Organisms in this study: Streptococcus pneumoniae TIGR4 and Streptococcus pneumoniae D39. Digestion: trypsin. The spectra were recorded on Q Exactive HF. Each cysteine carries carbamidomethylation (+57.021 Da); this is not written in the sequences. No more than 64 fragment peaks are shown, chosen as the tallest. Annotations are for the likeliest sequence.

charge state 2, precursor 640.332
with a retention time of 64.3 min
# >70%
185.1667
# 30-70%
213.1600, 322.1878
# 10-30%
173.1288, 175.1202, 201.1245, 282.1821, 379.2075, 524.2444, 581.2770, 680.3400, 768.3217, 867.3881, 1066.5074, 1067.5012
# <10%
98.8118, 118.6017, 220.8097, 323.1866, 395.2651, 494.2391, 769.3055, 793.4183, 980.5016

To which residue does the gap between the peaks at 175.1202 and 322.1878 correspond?
It works out to 147.0676, which fits phenylalanine (F) (residue mass 147.0684).

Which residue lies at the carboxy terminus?
Arginine (R)

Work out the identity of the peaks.
175.1202: y1 | 322.1878: y2 | 524.2444: y4 | 768.3217: y6 | 867.3881: y7 | 1067.5012: y9 | 213.1600: b2 | 282.1821: b3-18 | 395.2651: b4-18 | 185.1667: a2 | 173.1288: int SI-28 | 201.1245: int SI

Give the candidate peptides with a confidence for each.
1) LVSIVEDSDFR	99%
Another precursor seems to contribute: LVGSEIVSDGFR (2+), giving 379.2075: y3 | 494.2391: y4 | 680.3400: y6 | 793.4183: y7